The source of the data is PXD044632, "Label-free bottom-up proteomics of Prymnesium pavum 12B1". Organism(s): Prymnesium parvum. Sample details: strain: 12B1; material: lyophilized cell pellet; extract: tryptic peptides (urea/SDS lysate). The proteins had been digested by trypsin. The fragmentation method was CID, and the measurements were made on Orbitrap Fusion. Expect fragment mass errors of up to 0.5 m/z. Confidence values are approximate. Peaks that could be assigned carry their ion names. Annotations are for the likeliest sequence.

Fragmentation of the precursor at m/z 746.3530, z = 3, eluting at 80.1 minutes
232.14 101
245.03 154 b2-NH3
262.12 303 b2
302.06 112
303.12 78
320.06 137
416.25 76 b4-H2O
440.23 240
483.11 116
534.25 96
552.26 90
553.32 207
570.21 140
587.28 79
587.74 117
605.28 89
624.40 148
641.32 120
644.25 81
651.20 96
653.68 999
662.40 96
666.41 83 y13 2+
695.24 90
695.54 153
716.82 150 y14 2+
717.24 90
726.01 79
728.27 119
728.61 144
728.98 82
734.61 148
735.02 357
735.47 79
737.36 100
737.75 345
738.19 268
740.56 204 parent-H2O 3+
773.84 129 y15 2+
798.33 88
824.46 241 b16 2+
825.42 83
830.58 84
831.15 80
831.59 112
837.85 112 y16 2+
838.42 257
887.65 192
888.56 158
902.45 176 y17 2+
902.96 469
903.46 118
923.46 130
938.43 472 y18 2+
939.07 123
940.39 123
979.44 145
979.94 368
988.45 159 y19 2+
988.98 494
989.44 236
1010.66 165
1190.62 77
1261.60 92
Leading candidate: FNTAEELTGIAVNDGDEGEKK
Match confidence: very likely
Modifications: none; Error: -5.5 ppm; Bond coverage: 8 of 20; Protein match: PSP proline-rich domain-containing protein (AB1Y20_021973, A0AB34JI11); Measured neutral mass: 2236.037 Da; Residues whose order the peaks leave open: F1-N2, G9-D16, E17-K21